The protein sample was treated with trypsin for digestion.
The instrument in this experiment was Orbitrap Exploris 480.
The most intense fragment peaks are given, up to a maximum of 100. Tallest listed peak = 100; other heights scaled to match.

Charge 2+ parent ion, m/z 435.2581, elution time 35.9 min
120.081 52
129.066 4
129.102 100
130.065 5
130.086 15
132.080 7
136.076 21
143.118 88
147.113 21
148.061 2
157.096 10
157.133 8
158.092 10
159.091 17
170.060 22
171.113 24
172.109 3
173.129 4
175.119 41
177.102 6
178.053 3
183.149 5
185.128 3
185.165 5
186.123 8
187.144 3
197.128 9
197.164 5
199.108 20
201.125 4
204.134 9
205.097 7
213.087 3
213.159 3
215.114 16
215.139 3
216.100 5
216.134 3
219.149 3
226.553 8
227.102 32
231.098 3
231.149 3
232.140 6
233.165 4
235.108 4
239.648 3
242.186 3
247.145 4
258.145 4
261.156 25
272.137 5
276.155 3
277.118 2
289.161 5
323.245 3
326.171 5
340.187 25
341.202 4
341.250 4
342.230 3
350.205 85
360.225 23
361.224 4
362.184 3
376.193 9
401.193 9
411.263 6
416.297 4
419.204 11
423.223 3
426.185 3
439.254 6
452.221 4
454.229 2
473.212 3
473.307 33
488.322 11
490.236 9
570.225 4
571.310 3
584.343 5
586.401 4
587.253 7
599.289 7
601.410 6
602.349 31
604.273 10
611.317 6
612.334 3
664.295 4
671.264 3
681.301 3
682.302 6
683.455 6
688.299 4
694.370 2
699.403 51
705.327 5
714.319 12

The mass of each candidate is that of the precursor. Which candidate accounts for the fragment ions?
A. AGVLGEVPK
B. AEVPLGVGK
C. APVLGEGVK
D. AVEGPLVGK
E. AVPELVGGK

Pick E, AVPELVGGK.

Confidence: confident, 99%
Interpreted peaks:
129.102,y1-18
143.118,a2
350.205,y7^2
699.403,y7
473.307,y5
602.349,y6
340.187,PEL internal
261.156,y3
171.113,b2
360.225,y4
147.113,y1
130.086,y1-17
204.134,y2
186.123,y2-18
439.254,VPEL internal
584.343,y6-18
326.171,VPE internal
341.202,y7-18^2